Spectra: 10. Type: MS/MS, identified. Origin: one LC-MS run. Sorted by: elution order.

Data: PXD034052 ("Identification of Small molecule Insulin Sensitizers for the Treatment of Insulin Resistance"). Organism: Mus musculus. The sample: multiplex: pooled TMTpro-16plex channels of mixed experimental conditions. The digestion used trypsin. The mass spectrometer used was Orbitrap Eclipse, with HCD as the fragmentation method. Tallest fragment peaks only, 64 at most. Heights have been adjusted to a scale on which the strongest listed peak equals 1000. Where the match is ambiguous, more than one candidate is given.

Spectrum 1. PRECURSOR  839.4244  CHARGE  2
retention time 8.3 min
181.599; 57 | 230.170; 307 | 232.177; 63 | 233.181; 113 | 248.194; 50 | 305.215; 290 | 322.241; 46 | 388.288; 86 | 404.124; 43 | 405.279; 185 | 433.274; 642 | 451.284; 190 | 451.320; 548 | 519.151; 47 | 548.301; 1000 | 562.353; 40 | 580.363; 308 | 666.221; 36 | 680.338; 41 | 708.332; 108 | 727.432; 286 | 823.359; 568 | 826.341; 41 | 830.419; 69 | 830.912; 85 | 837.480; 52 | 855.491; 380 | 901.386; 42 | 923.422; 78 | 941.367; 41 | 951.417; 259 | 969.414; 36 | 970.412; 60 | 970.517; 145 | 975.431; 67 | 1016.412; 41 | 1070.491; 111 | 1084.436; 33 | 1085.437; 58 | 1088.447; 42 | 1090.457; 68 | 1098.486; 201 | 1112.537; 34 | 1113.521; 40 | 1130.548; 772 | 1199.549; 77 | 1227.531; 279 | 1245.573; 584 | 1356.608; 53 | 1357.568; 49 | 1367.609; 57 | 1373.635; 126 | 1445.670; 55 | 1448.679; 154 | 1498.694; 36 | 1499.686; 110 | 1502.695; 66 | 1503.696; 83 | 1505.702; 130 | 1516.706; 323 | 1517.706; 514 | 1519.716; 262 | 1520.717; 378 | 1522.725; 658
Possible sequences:
1. [TMTpro]-QN[Deamidated]C[Carbamidomethyl]DQFEK[TMTpro] (prob. 0.99)
Formula: C59[13C]14H114N14[15N]4O24S | Species: Bos taurus | Observed mass: 1676.834 Da | Order taken from the database: none
Ions assigned: 305.22 = tag ion | 404.12 = int C[Carbamidomethyl]DQ | 405.28 = a1 | 433.27 = b1 | 451.32 = y1 | 519.15 = int N[Deamidated]C[Carbamidomethyl]DQ | 548.30 = b2 | 562.35 = y2-H2O | 580.36 = y2 | 680.34 = a3 | 708.33 = b3 | 727.43 = y3 | 823.36 = b4 | 830.42 = prec-H2O++ | 830.91 = prec-NH3++ | 837.48 = y4-H2O | 855.49 = y4 | 923.42 = a5 | 951.42 = b5 | 970.52 = y5 | 1070.49 = a6 | 1098.49 = b6 | 1112.54 = y6-H2O | 1113.52 = y6-NH3 | 1130.55 = y6 | 1227.53 = b7 | 1245.57 = y7

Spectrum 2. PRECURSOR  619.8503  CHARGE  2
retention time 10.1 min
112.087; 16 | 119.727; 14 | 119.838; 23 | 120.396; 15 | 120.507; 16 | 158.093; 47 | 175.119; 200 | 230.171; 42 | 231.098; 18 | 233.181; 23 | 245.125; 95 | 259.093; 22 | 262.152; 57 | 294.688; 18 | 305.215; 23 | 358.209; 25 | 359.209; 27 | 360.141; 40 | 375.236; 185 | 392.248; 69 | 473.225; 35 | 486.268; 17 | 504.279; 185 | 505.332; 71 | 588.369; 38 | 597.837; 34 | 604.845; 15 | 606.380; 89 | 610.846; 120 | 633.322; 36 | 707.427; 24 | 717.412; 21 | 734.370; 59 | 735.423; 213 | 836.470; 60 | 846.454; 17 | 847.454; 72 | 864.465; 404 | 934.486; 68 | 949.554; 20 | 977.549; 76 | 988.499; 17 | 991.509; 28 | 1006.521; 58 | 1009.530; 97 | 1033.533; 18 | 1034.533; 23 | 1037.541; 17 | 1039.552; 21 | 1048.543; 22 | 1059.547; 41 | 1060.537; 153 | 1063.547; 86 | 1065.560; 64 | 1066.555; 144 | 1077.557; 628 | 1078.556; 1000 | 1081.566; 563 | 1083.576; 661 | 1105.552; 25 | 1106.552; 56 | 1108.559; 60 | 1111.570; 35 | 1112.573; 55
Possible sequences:
1. [TMTpro]-SLTEEISR (prob. 0.99)
Formula: C46[13C]7H92N12[15N]2O19 | Species: Mus musculus | Observed mass: 1237.686 Da | Cleavage: one end was not made by the enzyme | Order taken from the database: none
Ions assigned: 112.09 = imm. R-NH3 | 158.09 = y1-NH3 | 175.12 = y1 | 245.13 = y2-NH3 | 262.15 = y2 | 305.22 = tag ion | 358.21 = y3-NH3 | 360.14 = int TEE | 375.24 = y3 | 392.25 = b1 | 473.23 = int LTEE | 486.27 = y4-H2O | 504.28 = y4 | 505.33 = b2 | 588.37 = b3-H2O | 606.38 = b3 | 610.85 = prec-H2O++ | 633.32 = y5 | 707.43 = a4 | 717.41 = b4-H2O | 734.37 = y6 | 735.42 = b4 | 836.47 = a5 | 846.45 = b5-H2O | 847.45 = y7 | 864.47 = b5 | 949.55 = a6 | 977.55 = b6

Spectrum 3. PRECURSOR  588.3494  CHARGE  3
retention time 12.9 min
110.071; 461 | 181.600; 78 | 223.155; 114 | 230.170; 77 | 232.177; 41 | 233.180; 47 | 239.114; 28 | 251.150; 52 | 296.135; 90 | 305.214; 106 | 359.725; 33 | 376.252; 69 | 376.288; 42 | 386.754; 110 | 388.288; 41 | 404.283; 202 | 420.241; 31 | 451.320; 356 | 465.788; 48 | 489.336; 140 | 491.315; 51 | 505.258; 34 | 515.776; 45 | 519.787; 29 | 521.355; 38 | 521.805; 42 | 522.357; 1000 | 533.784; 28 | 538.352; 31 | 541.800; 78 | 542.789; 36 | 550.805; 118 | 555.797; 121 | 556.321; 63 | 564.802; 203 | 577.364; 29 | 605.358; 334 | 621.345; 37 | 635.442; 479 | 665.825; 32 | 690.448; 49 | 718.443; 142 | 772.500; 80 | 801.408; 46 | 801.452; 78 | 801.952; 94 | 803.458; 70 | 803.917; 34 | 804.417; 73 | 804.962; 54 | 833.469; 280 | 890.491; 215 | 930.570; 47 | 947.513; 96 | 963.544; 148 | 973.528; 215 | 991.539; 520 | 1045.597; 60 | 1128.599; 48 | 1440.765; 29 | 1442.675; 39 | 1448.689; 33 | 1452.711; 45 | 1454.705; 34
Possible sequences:
1. [TMTpro]-VSNIDGTHIAK[TMTpro] (prob. 0.99)
Formula: C65[13C]14H133N17[15N]4O23 | Observed mass: 1762.026 Da | Cleavage: one end was not made by the enzyme | Order taken from the database: none
Ions assigned: 110.07 = imm. H | 223.16 = int HI-CO | 239.11 = int TH | 251.15 = int HI | 296.14 = int GTH | 305.21 = tag ion | 376.29 = a1 | 386.75 = y4++ | 404.28 = b1 | 451.32 = y1 | 465.79 = y6++ | 491.32 = b2 | 522.36 = y2 | 555.80 = b8-H2O++ | 564.80 = b8++ | 577.36 = a3 | 605.36 = b3 | 621.35 = b9++ | 635.44 = y3 | 690.45 = a4 | 718.44 = b4 | 772.50 = y4 | 833.47 = b5 | 890.49 = b6 | 930.57 = y6 | 963.54 = a7 | 973.53 = b7-H2O | 991.54 = b7 | 1045.60 = y7 | 1128.60 = b8

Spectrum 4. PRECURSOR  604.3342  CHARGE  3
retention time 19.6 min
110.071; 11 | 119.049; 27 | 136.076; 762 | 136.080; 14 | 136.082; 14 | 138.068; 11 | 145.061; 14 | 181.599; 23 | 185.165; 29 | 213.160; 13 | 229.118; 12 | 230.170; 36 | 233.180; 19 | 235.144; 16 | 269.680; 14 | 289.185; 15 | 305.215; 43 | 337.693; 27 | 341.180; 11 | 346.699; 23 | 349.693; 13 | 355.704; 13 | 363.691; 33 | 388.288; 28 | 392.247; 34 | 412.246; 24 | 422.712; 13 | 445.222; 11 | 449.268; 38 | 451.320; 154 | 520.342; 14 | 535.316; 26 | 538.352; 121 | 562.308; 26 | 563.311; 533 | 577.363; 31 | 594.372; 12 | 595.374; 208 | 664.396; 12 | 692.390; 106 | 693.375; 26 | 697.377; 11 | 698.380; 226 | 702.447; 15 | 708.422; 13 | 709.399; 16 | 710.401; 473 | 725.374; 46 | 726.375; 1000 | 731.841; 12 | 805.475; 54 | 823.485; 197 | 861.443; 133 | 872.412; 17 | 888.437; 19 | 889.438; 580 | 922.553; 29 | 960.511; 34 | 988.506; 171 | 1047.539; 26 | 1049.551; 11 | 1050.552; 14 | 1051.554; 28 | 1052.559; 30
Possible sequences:
1. [TMTpro]-SGNYYVLN[Deamidated]GSK[TMTpro] (prob. 0.99)
Formula: C69[13C]14H129N15[15N]4O25 | Species: Mus musculus | Observed mass: 1809.981 Da | Order taken from the database: none
Ions assigned: 136.08 = imm. Y | 145.06 = int GS | 185.17 = int VL-CO | 213.16 = int VL | 229.12 = int LN[Deamidated] | 269.68 = y2++ | 289.19 = y3-H2O++ | 305.22 = tag ion | 346.70 = y4-H2O++ | 355.70 = y4++ | 392.25 = b1 | 412.25 = y5++ | 449.27 = b2 | 451.32 = y1 | 520.34 = y2-H2O | 535.32 = a3 | 538.35 = y2 | 563.31 = b3 | 577.36 = y3-H2O | 595.37 = y3 | 692.39 = y4-H2O | 693.38 = y4-NH3 | 698.38 = a4 | 710.40 = y4 | 726.38 = b4 | 805.48 = y5-H2O | 823.49 = y5 | 861.44 = a5 | 872.41 = b5-NH3 | 889.44 = b5 | 922.55 = y6 | 960.51 = a6 | 988.51 = b6

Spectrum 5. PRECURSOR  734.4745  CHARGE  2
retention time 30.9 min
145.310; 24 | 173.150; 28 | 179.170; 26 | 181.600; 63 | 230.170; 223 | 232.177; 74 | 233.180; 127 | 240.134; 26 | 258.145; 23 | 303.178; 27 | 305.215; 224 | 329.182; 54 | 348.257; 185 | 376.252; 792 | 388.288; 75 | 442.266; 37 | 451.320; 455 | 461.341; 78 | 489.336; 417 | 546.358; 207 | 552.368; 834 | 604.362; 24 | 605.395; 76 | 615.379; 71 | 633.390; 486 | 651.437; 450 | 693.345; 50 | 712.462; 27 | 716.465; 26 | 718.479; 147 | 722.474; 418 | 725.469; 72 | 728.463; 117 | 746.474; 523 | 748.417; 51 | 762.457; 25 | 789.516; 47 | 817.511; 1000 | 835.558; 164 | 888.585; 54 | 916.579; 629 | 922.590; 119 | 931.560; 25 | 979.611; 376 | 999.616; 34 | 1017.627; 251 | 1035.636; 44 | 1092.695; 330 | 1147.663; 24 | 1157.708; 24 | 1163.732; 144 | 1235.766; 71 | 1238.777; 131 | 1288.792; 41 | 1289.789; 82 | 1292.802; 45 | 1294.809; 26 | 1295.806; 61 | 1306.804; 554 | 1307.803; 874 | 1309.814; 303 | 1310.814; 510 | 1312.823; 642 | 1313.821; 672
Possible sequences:
1. [TMTpro]-ALGSLAVTK[TMTpro] (prob. 0.99)
Formula: C54[13C]14H120N12[15N]4O18 | Species: Mus musculus | Observed mass: 1466.934 Da | Cleavage: one end was not made by the enzyme | Order taken from the database: none
Ions assigned: 240.13 = int LGS-H2O | 258.15 = int LGS | 305.22 = tag ion | 329.18 = int GSLA | 348.26 = a1 | 376.25 = b1 | 451.32 = y1 | 461.34 = a2 | 489.34 = b2 | 546.36 = b3 | 552.37 = y2 | 605.40 = a4 | 615.38 = b4-H2O | 633.39 = b4 | 651.44 = y3 | 718.48 = a5 | 722.47 = y4 | 725.47 = prec-H2O++ | 728.46 = b5-H2O | 746.47 = b5 | 789.52 = a6 | 817.51 = b6 | 835.56 = y5 | 888.59 = a7 | 916.58 = b7 | 922.59 = y6 | 979.61 = y7 | 999.62 = b8-H2O | 1017.63 = b8 | 1092.70 = y8

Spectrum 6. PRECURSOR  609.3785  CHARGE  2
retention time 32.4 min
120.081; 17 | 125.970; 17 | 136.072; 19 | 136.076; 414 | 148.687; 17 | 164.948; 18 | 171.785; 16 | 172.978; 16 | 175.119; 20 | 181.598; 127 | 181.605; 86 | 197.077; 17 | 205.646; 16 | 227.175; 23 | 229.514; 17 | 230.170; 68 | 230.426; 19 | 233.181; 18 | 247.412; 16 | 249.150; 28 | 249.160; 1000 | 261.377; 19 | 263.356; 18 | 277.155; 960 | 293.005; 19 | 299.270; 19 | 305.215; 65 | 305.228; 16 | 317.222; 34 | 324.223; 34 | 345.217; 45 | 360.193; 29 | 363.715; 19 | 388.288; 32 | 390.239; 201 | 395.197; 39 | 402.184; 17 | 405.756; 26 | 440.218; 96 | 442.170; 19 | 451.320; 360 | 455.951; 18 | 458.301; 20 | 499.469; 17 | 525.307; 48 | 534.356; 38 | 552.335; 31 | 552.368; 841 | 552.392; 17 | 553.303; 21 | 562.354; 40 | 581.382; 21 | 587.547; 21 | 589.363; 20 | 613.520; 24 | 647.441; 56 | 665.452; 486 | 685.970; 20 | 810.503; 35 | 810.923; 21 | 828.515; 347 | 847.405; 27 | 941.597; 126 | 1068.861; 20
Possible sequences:
1. IYLYLTK[TMTpro] (prob. 0.98)
Formula: C54[13C]7H97N9[15N]2O14 | Species: Mus musculus | Observed mass: 1216.742 Da | Order taken from the database: I1-Y2
Ions assigned: 136.08 = imm. Y | 249.16 = a2 | 277.16 = b2 | 305.22 = tag ion | 390.24 = b3 | 405.76 = y4-H2O++ | 440.22 = int YLY | 451.32 = y1 | 525.31 = a4 | 534.36 = y2-H2O | 552.37 = y2 | 553.30 = b4 | 647.44 = y3-H2O | 665.45 = y3 | 810.50 = y4-H2O | 828.52 = y4 | 941.60 = y5

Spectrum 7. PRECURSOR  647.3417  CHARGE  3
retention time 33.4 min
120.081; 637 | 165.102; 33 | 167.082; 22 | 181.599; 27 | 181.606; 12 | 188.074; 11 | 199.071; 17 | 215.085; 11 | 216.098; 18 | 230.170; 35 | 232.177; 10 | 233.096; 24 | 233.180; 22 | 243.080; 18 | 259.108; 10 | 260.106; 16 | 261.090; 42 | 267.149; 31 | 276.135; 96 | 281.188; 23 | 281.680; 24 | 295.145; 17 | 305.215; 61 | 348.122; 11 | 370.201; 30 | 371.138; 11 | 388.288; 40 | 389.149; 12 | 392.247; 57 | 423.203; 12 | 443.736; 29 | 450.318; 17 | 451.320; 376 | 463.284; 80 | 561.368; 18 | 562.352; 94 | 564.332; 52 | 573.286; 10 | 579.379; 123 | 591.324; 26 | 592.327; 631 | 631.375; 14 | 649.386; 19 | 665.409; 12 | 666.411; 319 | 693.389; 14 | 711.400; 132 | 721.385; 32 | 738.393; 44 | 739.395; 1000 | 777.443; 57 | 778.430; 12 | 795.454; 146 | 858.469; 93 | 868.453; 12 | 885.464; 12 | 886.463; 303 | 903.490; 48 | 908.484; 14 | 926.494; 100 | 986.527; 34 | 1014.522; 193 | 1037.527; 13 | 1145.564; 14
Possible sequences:
1. [TMTpro]-SAEFFQMESQK[TMTpro] (prob. 0.99)
Formula: C74[13C]14H136N16[15N]4O26S | Observed mass: 1939.003 Da | Cleavage: one end was not made by the enzyme | Order taken from the database: none
Ions assigned: 120.08 = imm. F | 216.10 = int SQ | 233.10 = int ME-CO | 243.08 = int ME-H2O | 260.11 = int QM | 261.09 = int ME | 267.15 = int FF-CO | 276.14 = int FQ | 281.68 = y2-NH3++ | 295.15 = int FF | 305.22 = tag ion | 348.12 = int MES | 371.14 = int QME-H2O | 389.15 = int QME | 392.25 = b1 | 423.20 = int FFQ | 451.32 = y1 | 463.28 = b2 | 561.37 = y2-H2O | 562.35 = y2-NH3 | 564.33 = a3 | 579.38 = y2 | 592.33 = b3 | 649.39 = y3-NH3 | 666.41 = y3 | 711.40 = a4 | 721.39 = b4-H2O | 739.40 = b4 | 777.44 = y4-H2O | 778.43 = y4-NH3 | 795.45 = y4 | 858.47 = a5 | 868.45 = b5-H2O | 886.46 = b5 | 908.48 = y5-H2O | 926.49 = y5 | 986.53 = a6 | 1014.52 = b6 | 1037.53 = y6-NH3 | 1145.56 = b7

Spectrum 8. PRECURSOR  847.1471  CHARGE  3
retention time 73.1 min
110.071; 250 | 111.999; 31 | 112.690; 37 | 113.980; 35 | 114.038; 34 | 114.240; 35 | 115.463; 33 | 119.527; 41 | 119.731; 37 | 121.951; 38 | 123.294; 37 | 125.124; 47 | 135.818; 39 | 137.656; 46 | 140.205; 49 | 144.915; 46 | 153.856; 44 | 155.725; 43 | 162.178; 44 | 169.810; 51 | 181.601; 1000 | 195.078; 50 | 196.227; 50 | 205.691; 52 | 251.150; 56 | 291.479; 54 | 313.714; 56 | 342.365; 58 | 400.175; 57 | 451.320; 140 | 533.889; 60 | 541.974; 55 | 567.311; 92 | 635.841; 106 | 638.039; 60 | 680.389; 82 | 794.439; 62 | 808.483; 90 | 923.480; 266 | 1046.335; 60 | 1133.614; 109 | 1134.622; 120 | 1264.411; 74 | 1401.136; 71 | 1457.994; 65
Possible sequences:
1. [TMTpro]-FDLNEPLHLSFLQSAAK[TMTpro] via the M+1 peak (prob. 0.99)
Formula: C105[13C]14H186N24[15N]4O32 | Species: Mus musculus | Observed mass: 2538.419 Da (M+1 peak) | Order taken from the database: F1-D2, P6-L7, L9-L12, Q13-A16
Ions assigned: 110.07 = imm. H | 451.32 = y1 | 567.31 = b2 | 635.84 = b8++ | 680.39 = b3 | 794.44 = b4 | 808.48 = y5 | 923.48 = b5 | 1133.61 = b7 | 1134.62 = b7 M+1

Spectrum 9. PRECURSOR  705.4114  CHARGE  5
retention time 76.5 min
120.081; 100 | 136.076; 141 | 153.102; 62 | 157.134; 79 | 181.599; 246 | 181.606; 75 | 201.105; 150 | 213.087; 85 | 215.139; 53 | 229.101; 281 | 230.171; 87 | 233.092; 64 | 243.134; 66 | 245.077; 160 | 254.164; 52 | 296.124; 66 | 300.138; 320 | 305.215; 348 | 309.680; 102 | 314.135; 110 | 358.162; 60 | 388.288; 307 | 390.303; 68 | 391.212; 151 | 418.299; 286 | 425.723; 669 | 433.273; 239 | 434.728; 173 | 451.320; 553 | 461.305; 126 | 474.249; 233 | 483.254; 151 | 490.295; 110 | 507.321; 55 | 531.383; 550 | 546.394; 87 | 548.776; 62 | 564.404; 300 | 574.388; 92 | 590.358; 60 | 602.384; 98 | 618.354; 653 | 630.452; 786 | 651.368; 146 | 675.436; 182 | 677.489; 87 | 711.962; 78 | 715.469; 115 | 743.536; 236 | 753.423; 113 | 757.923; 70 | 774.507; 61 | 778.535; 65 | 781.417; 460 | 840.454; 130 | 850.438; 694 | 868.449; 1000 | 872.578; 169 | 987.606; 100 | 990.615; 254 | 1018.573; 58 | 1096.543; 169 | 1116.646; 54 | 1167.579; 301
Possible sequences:
1. [TMTpro]-LLVLEDENANVDEVELK[TMTpro]PDTLIK[TMTpro] via the M+1 peak (prob. 0.99)
Formula: C139[13C]21H268N30[15N]6O50 | Species: Mus musculus | Observed mass: 3522.021 Da (M+1 peak) | Order taken from the database: N8-L16, P18-D19
Ions assigned: 296.12 = int PDT-H2O | 305.22 = tag ion | 314.14 = int PDT | 358.16 = int LED | 390.30 = a1 | 418.30 = b1 | 451.32 = y1 | 531.38 = b2 | 546.39 = y2-H2O | 564.40 = y2 | 630.45 = b3 | 675.44 = int ELK[TMTpro] | 677.49 = y3 | 711.96 = y7++ | 743.54 = b4 | 774.51 = int VELK[TMTpro] | 778.54 = y4 | 872.58 = b5 | 987.61 = b6 | 990.62 = y6 | 1116.65 = b7

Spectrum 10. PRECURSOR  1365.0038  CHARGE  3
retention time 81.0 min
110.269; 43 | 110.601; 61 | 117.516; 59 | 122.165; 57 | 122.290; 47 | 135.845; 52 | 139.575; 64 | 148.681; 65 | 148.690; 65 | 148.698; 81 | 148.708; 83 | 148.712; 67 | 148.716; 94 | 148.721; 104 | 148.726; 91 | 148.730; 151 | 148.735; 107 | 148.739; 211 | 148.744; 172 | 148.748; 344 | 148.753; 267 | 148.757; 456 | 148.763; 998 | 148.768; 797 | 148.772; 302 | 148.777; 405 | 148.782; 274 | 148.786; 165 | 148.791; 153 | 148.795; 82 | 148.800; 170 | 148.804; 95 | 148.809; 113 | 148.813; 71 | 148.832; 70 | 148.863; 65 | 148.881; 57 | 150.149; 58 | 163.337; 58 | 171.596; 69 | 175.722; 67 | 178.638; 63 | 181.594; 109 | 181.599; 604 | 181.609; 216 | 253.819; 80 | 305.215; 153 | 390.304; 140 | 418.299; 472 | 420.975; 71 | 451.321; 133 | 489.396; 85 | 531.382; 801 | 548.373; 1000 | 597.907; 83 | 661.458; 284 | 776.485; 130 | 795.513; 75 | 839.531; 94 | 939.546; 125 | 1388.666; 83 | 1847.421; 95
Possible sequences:
1. [TMTpro]-LLPPNSSSSSFSYQFSDLDSAAVDSDMYDLPK[TMTpro] via the M+1 peak (prob. 0.85)
Formula: C169[13C]14H277N37[15N]4O62S | Species: Mus musculus | Observed mass: 4091.990 Da (M+1 peak) | Order taken from the database: P3-N5, S6-M27
Ions assigned: 305.22 = tag ion | 390.30 = a1 | 418.30 = b1 | 451.32 = y1 | 531.38 = b2 | 548.37 = y2 | 661.46 = y3 | 776.49 = y4 | 839.53 = b5 | 939.55 = y5